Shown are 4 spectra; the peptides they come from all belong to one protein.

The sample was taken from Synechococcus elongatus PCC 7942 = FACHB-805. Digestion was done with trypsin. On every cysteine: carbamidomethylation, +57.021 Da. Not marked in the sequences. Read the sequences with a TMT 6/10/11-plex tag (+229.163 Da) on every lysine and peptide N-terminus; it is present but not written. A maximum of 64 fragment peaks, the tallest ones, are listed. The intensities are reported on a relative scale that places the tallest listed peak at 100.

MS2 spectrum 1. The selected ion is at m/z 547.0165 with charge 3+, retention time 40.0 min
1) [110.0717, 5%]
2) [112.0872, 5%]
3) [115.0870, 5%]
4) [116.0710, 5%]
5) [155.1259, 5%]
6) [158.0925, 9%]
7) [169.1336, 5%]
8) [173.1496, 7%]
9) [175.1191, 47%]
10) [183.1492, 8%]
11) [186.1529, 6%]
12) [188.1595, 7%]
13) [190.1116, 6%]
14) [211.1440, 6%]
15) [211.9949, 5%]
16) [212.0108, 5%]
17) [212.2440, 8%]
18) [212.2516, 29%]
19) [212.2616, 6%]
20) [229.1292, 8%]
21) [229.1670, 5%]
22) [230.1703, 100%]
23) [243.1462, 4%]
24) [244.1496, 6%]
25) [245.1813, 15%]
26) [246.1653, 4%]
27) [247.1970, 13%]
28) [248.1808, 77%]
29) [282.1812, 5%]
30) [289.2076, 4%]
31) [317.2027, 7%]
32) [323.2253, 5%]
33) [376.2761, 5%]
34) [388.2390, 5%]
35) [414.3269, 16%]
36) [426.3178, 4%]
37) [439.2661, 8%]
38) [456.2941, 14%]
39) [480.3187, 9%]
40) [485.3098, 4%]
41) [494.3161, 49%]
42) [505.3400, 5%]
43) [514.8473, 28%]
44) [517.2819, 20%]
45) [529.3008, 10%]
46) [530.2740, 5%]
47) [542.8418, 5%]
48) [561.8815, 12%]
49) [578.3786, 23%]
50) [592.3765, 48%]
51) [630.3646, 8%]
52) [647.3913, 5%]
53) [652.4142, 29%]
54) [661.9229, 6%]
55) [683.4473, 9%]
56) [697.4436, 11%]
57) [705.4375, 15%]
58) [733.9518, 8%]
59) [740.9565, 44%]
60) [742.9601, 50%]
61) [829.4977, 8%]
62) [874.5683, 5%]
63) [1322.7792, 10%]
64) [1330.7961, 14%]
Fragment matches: 175.12 [y1 +R] | 456.29 [y4 +PLA] | 652.41 [y6 +PV] | 505.34 [y7^2 +K] | 561.88 [y8^2 +L] | 661.92 [y10^2 +AE] | 317.20 [b1 +S] | 388.24 [b2 +A] | 517.28 [b3 +E] | 630.36 [b4 +L] | 494.32 [b5^2 +K] | 542.84 [b6^2 +P] | 592.38 [b7^2 +V] | 697.44 [b9^2 +PL] | 158.09 [y1-17] | 229.13 [y2-17] | 439.27 [y4-17] | 485.31 [b5-18^2] | 289.21 [a1] | 282.18 [PLA internal] | 112.09 [Imm-R-17] | 230.17 [whole tag]
Peptide call: SAELKPVPLAR 0.99

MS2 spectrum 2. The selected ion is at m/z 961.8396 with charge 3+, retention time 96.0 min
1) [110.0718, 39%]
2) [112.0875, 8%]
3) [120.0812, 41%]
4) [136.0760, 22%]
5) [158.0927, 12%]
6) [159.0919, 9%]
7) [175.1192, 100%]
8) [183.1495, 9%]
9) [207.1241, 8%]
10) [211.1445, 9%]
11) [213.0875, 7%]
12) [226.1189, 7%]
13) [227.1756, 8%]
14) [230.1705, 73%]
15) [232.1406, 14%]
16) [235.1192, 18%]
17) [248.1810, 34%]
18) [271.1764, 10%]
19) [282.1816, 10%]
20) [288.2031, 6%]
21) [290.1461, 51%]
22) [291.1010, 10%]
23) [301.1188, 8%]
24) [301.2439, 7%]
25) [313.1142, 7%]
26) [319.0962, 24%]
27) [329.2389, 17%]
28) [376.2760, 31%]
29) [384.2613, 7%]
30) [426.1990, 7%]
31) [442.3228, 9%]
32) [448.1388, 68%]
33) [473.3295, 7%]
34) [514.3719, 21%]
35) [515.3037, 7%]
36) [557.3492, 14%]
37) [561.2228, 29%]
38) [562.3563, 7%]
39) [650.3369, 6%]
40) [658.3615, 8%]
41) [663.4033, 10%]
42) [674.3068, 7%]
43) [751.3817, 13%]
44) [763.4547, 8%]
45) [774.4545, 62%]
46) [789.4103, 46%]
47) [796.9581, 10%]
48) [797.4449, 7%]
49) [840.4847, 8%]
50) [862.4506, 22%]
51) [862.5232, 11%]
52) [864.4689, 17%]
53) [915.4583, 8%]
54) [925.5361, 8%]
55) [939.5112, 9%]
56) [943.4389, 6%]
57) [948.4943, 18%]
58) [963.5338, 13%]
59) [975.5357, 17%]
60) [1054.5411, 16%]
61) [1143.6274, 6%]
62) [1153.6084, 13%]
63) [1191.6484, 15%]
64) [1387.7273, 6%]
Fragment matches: 376.28 [y1 +K] | 562.36 [y2 +W] | 663.40 [y3 +T] | 939.51 [y5 +FE] | 1054.54 [y6 +D] | 1153.61 [y7 +V] | 1387.73 [y9 +PH] | 650.34 [b4] | 751.38 [b5 +T] | 864.47 [b6 +L] | 963.53 [b7 +V] | 1191.65 [b9 +LD] | 110.07 [Imm-H] | 120.08 [Imm-F] | 136.08 [Imm-Y] | 159.09 [Imm-W] | 230.17 [whole tag]
Peptide call: EGAYTLVLDFASPHVDFETWK 0.99

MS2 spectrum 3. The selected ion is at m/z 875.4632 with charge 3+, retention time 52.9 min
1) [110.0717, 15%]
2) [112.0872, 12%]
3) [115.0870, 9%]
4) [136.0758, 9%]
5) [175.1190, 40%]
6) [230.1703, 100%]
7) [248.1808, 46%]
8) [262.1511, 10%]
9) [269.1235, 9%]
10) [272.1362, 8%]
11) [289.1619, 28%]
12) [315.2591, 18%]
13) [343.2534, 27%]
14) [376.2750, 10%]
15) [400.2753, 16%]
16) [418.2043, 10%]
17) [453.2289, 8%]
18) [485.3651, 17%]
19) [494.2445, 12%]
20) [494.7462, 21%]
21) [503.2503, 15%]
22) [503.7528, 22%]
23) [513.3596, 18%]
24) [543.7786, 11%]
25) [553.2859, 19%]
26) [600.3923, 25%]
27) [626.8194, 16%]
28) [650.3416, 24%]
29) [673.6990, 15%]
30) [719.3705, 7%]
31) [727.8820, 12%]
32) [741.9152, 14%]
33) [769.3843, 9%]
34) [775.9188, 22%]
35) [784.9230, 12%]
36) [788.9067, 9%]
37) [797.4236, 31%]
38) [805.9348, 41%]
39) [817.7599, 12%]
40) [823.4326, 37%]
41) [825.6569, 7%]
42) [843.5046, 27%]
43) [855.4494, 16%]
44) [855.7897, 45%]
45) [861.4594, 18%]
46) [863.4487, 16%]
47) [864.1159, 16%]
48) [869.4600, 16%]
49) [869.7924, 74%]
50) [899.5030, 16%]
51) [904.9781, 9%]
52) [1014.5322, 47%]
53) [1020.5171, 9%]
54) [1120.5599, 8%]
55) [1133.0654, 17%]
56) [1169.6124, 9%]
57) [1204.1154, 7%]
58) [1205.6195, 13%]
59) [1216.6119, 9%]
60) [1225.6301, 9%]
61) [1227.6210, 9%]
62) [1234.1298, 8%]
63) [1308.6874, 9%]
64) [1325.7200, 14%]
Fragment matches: 175.12 [y1 +R] | 289.16 [y2 +N] | 418.20 [y3 +E] | 1325.72 [y11] | 805.93 [y13^2 +ER] | 863.45 [y14^2 +D] | 343.25 [b1 +L] | 400.28 [b2 +G] | 513.36 [b3 +L] | 600.39 [b4 +S] | 899.50 [b7 +PSD] | 1014.53 [b8 +D] | 650.34 [b10^2 +ER] | 869.46 [b14^2] | 904.98 [b15^2 +A] | 1225.63 [b20^2] | 272.14 [y2-17] | 1308.69 [y11-17] | 797.42 [y13-17^2] | 1133.07 [y20-17^2] | 315.26 [a1] | 485.37 [a3] | 869.79 [parent-17^3] | 112.09 [Imm-R-17] | 230.17 [whole tag]
Peptide call: LGLSPSDDERPELVALREENR 0.99

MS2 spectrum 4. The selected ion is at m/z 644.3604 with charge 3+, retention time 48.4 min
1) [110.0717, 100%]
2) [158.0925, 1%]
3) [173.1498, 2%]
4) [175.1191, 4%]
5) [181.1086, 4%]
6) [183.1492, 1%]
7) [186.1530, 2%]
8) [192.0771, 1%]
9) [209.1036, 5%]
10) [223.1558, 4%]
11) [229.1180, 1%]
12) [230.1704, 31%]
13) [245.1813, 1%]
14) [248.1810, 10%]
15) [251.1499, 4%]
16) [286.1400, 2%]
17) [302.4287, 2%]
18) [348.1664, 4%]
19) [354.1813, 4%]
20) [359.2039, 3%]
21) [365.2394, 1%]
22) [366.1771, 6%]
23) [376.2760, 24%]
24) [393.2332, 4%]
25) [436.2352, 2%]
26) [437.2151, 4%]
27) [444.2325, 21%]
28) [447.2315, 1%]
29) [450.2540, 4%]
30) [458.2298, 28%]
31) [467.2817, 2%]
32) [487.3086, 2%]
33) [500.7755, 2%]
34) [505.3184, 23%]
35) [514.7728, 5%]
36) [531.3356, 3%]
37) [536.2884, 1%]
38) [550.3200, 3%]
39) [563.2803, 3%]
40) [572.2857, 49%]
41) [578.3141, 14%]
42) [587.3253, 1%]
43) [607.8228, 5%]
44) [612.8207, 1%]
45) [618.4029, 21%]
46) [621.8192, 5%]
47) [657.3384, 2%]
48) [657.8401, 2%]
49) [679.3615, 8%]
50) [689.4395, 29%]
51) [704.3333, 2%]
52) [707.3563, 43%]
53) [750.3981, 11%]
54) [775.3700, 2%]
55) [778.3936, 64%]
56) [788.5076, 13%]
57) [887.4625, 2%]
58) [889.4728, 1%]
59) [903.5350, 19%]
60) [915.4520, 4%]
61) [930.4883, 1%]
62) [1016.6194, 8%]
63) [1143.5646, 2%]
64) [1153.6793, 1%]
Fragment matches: 376.28 [y1 +K] | 505.32 [y2 +E] | 618.40 [y3 +L] | 689.44 [y4 +A] | 788.51 [y5 +V] | 903.54 [y6 +D] | 1016.62 [y7 +L] | 1153.68 [y8 +H] | 393.23 [b1 +Y] | 450.25 [b2 +G] | 578.31 [b3 +Q] | 707.36 [b4 +E] | 778.39 [b5 +A] | 915.45 [b6 +H] | 458.23 [b6^2] | 514.77 [b7^2 +L] | 1143.56 [b8 +D] | 572.29 [b8^2] | 621.82 [b9^2 +V] | 657.34 [b10^2 +A] | 487.31 [y2-18] | 563.28 [b8-18^2] | 612.82 [b9-18^2] | 365.24 [a1] | 550.32 [a3] | 679.36 [a4] | 750.40 [a5] | 887.46 [a6] | 181.11 [AH-28 internal] | 209.10 [AH internal] | 223.16 [HL-28 internal] | 229.12 [LD internal] | 251.15 [HL internal] | 286.14 [DVA internal] | 366.18 [HLD internal] | 437.22 [AHLD internal] | 110.07 [Imm-H] | 230.17 [whole tag] | 657.84 [b10^2 iso1]
Peptide call: YGQEAHLDVALEK 0.99

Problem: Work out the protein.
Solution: DUF2854 domain-containing protein (Synpcc7942_1497, Q31N42).

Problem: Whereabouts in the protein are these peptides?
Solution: SAELKPVPLAR (53-63), YGQEAHLDVALEK (92-104), LGLSPSDDERPELVALREENR (105-125), EGAYTLVLDFASPHVDFETWK (126-146).

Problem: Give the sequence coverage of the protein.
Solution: 66 of the 186 residues, or 35%.